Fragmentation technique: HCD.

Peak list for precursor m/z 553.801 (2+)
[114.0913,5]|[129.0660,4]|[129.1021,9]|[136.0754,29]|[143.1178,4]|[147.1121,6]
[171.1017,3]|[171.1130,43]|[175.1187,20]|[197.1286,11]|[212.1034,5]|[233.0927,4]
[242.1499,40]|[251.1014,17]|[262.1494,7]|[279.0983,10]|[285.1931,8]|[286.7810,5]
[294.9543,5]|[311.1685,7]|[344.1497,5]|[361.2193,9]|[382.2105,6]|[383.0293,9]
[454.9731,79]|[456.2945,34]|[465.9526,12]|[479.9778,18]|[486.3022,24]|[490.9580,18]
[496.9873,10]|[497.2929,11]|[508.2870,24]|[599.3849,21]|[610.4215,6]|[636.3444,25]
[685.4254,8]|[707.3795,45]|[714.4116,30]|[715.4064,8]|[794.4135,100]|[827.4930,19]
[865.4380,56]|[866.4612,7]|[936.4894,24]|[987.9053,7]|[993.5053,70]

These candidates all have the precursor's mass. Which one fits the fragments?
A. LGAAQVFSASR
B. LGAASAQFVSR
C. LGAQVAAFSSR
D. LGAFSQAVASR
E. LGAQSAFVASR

B
Tally of matched b and y ions: 8 for A, 11 for B, 7 for C, 7 for D and 7 for E.

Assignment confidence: very strong, 99%
Fragment annotation: [(129.07, "int. GA"), (143.12, "a2"), (171.11, "b2"), (175.12, "y1"), (242.15, "b3"), (262.15, "y2"), (361.22, "y3"), (382.21, "b5-H2O"), (508.29, "y4"), (636.34, "y5"), (707.38, "y6"), (794.41, "y7"), (936.49, "y9"), (993.51, "y10")]